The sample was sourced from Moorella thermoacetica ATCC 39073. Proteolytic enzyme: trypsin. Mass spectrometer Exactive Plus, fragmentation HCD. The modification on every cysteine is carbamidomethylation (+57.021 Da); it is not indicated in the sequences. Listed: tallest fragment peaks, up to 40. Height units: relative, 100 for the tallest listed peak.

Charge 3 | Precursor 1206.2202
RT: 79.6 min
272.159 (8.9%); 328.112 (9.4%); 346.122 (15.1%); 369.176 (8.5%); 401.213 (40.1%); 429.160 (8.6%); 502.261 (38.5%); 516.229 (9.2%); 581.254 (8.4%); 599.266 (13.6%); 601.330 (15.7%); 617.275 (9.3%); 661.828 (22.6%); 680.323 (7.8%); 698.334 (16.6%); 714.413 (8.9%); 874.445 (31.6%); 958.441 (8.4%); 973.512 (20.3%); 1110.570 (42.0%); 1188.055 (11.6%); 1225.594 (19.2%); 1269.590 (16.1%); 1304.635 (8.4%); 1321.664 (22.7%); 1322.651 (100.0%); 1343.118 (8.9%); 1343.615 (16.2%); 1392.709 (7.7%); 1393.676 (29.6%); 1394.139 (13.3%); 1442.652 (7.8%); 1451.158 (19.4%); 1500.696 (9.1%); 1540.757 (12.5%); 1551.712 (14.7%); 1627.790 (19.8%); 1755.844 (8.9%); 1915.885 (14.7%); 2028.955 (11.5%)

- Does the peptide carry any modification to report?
  Yes, namely deamidation on N22.

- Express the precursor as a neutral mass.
  The m/z less the proton mass (1.00728), all multiplied by 3, is 3615.639 Da.

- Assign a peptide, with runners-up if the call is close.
  GLTDETVDTFYSCVLCQSFAPN[Deamidated]HVCIVTPER (0.99)

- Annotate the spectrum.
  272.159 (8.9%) b3; 328.112 (9.4%) int. TDE-18; 346.122 (15.1%) int. TDE; 369.176 (8.5%) b4-18; 401.213 (40.1%) y3; 429.160 (8.6%) ?; 502.261 (38.5%) y4; 516.229 (9.2%) b5; 581.254 (8.4%) ?; 599.266 (13.6%) b6-18; 601.330 (15.7%) y5; 617.275 (9.3%) b6; 661.828 (22.6%) y11^2; 680.323 (7.8%) ?; 698.334 (16.6%) b7-18; 714.413 (8.9%) y6; 874.445 (31.6%) y7; 958.441 (8.4%) y16^2; 973.512 (20.3%) y8; 1110.570 (42.0%) y9; 1188.055 (11.6%) y20^2; 1225.594 (19.2%) y10; 1269.590 (16.1%) y21^2; 1304.635 (8.4%) y11-18; 1321.664 (22.7%) ?; 1322.651 (100.0%) y11; 1343.118 (8.9%) y22^2; 1343.615 (16.2%) y22^2 M+1; 1392.709 (7.7%) ?; 1393.676 (29.6%) y12; 1394.139 (13.3%) ?; 1442.652 (7.8%) y24-17^2; 1451.158 (19.4%) y24^2; 1500.696 (9.1%) y25^2; 1540.757 (12.5%) y13; 1551.712 (14.7%) ?; 1627.790 (19.8%) y14; 1755.844 (8.9%) y15; 1915.885 (14.7%) y16; 2028.955 (11.5%) y17